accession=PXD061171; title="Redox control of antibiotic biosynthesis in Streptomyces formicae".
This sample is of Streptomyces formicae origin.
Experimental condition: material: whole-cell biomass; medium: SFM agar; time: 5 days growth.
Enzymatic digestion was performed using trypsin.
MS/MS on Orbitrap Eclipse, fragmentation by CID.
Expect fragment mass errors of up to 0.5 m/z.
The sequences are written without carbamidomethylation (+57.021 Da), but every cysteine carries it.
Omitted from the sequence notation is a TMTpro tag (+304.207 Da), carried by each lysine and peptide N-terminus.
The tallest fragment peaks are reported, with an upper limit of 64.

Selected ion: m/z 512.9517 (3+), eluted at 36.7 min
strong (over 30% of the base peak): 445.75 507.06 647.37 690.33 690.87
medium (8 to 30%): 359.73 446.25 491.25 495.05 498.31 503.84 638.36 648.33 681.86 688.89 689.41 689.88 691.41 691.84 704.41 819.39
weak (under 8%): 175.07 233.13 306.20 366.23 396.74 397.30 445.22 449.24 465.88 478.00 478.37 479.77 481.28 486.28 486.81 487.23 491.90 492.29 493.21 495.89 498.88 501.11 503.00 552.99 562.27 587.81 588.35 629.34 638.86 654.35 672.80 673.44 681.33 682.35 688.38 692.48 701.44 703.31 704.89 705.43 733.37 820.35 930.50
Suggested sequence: SGIRGDGVGATSR - 0.99
Modified residues: only the fixed ones | Molecular formula: C56[13C]7H110N20[15N]2O22 | Calculated monoisotopic mass: 1535.8341 Da | Error: -0.5 ppm | Matched intensity: 38% | Backbone bonds with an ion: 8 of 12 | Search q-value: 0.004 | Protein match: Neutral metalloproteinase (KY5_5586c, A0A291QGJ2) | Taxon: Streptomyces formicae | Observed mass: 1535.833 Da
Peak labels: 175.07 y1; 359.73 b4 2+; 445.75 b6 2+; 449.24 b2; 491.25 y5; 507.06 precursor-H2O 3+; 562.27 b3; 587.81 b10 2+; 638.36 b11 2+; 647.37 y7; 648.33 y7 isotope; 681.86 b12 2+; 701.44 b4-NH3; 819.39 y9; 820.35 y9 isotope